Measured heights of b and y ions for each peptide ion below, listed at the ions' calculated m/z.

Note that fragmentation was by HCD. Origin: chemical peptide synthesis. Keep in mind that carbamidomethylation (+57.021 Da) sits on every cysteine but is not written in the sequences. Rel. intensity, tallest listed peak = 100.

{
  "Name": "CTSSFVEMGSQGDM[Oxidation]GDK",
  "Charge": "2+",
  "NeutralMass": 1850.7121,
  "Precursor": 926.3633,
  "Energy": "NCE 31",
  "msms": {"147.113": [5, "y1"],"262.086": [68, "b2"],"319.161": [11, "y3"],"349.118": [23, "b3"],"436.150": [16, "b4"],"466.197": [34, "y4"],"581.224": [9, "y5"],"583.218": [14, "b5"],"638.245": [38, "y6"],"682.286": [10, "b6"],"766.304": [14, "y7"],"811.329": [8, "b7"],"846.348": [47, "y16^2+"],"853.336": [23, "y8"],"910.357": [100, "y9"],"1041.398": [65, "y10"],"1170.440": [73, "y11"],"1269.509": [44, "y12"],"1271.503": [11, "b12"],"1416.577": [14, "y13"],"1503.609": [4, "y14"],"1590.587": [4, "b15"],"1590.641": [4, "y15"]}
}

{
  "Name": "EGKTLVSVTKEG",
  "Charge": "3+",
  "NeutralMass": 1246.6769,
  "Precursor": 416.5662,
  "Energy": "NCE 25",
  "msms": {"187.071": [2, "b2"],"205.082": [1, "y2"],"217.616": [2, "y4^2+"],"265.153": [1, "b5^2+"],"267.150": [7, "y5^2+"],"310.666": [10, "y6^2+"],"314.687": [2, "b6^2+"],"315.166": [1, "b3"],"333.177": [17, "y3"],"360.200": [3, "y7^2+"],"416.214": [7, "b4"],"434.225": [80, "y4"],"458.261": [4, "b9^2+"],"467.266": [3, "y9^2+"],"529.298": [22, "b5"],"533.293": [27, "y5"],"559.824": [1, "y11^2+"],"620.325": [100, "y6"],"628.366": [9, "b6"],"715.398": [5, "b7"],"719.393": [3, "y7"]}
}

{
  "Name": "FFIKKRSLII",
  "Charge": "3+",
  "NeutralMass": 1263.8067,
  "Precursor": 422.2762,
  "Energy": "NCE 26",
  "msms": {"132.102": [41, "y1"],"245.186": [3, "y2"],"295.144": [18, "b2"],"365.253": [1, "y6^2+"],"408.228": [2, "b3"],"410.763": [1, "b6^2+"],"429.300": [10, "y7^2+"],"454.279": [1, "b7^2+"],"485.842": [36, "y8^2+"],"510.821": [26, "b8^2+"],"559.376": [44, "y9^2+"],"567.363": [100, "b9^2+"],"601.403": [1, "y5"],"729.498": [3, "y6"],"857.593": [3, "y7"],"907.551": [1, "b7"],"970.677": [1, "y8"],"1020.635": [2, "b8"]}
}

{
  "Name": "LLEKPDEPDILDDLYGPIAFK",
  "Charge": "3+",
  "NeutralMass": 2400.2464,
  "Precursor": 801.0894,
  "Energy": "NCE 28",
  "msms": {"147.113": [11, "y1"],"227.175": [52, "b2"],"294.181": [13, "y2"],"356.218": [5, "b3"],"365.218": [17, "y3"],"398.224": [2, "y7^2+"],"519.261": [3, "b9^2+"],"575.355": [17, "y5"],"575.803": [13, "b10^2+"],"632.377": [75, "y6"],"689.859": [5, "b12^2+"],"747.372": [27, "b13^2+"],"795.440": [100, "y7"],"803.914": [6, "b14^2+"],"825.435": [5, "b7"],"908.524": [17, "y8"],"1023.551": [19, "y9"],"1037.515": [9, "b9"],"1088.046": [23, "y19^2+"],"1138.578": [36, "y10"],"1144.589": [4, "y20^2+"],"1150.599": [27, "b10"],"1251.662": [4, "y11"],"1263.683": [4, "b11"],"1493.737": [11, "b13"]}
}

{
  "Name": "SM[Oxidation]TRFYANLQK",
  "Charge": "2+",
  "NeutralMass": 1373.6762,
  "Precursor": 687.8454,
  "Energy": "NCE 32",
  "msms": {"147.113": [64, "y1"],"235.075": [7, "b2"],"275.171": [29, "y2"],"388.255": [19, "y3"],"437.200": [7, "b7^2+"],"492.223": [11, "b4"],"494.221": [29, "b8^2+"],"502.298": [8, "y4"],"550.763": [16, "b9^2+"],"570.812": [2, "y9^2+"],"573.336": [10, "y5"],"614.793": [2, "b10^2+"],"639.292": [8, "b5"],"736.399": [3, "y6"],"802.355": [21, "b6"],"873.392": [44, "b7"],"883.467": [6, "y7"],"987.435": [100, "b8"],"1100.519": [52, "b9"],"1228.578": [31, "b10"]}
}

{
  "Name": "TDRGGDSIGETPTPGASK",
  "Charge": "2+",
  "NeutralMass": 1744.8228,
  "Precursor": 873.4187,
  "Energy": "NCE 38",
  "msms": {"147.113": [8, "y1"],"234.145": [33, "y2"],"305.182": [11, "y3"],"362.203": [15, "y4"],"373.183": [6, "b3"],"459.256": [100, "y5"],"545.244": [3, "b11^2+"],"560.304": [3, "y6"],"602.253": [41, "b6"],"644.294": [2, "b13^2+"],"657.357": [12, "y7"],"689.285": [8, "b7"],"758.404": [3, "y8"],"802.369": [11, "b8"],"859.390": [11, "b9"],"988.433": [34, "b10"],"1089.481": [24, "b11"],"1287.581": [19, "b13"],"1441.655": [3, "b15"]}
}

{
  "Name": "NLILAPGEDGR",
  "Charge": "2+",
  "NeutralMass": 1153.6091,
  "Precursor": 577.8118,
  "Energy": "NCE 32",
  "msms": {"175.119": [2, "y1"],"228.134": [62, "b2"],"232.140": [23, "y2"],"315.646": [8, "y6^2+"],"341.218": [56, "b3"],"347.167": [5, "y3"],"351.164": [3, "y7^2+"],"454.302": [6, "b4"],"476.210": [1, "y4"],"525.340": [2, "b5"],"533.231": [5, "y5"],"630.284": [90, "y6"],"701.321": [55, "y7"],"814.405": [100, "y8"],"927.489": [41, "y9"],"1040.573": [1, "y10"]}
}

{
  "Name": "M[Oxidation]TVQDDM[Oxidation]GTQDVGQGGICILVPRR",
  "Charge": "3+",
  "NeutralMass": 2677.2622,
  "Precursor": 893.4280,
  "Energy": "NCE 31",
  "msms": {"175.119": [40, "y1"],"214.640": [8, "y3^2+"],"249.090": [100, "b2"],"264.174": [14, "y4^2+"],"320.716": [11, "y5^2+"],"348.159": [41, "b3"],"428.273": [21, "y3"],"457.274": [9, "y7^2+"],"476.217": [7, "b4"],"570.837": [16, "y10^2+"],"663.377": [33, "y12^2+"],"712.911": [93, "y13^2+"],"770.425": [24, "y14^2+"],"834.454": [26, "y15^2+"],"884.978": [26, "y16^2+"],"913.489": [64, "y17^2+"],"987.006": [36, "y18^2+"],"1044.520": [37, "y19^2+"],"1102.033": [48, "y20^2+"],"1166.063": [45, "y21^2+"],"1215.597": [32, "y22^2+"],"1424.815": [9, "y13"]}
}

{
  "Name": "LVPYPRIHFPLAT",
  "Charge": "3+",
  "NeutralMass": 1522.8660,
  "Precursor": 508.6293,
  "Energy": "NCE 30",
  "msms": {"120.066": [34, "y1"],"191.103": [10, "y2"],"213.160": [54, "b2"],"304.187": [3, "y3"],"401.239": [47, "y4"],"473.276": [2, "b4"],"526.306": [12, "y9^2+"],"548.308": [19, "y5"],"562.324": [15, "b9^2+"],"607.838": [4, "y10^2+"],"610.851": [4, "b10^2+"],"656.364": [100, "y11^2+"],"1051.605": [28, "y9"]}
}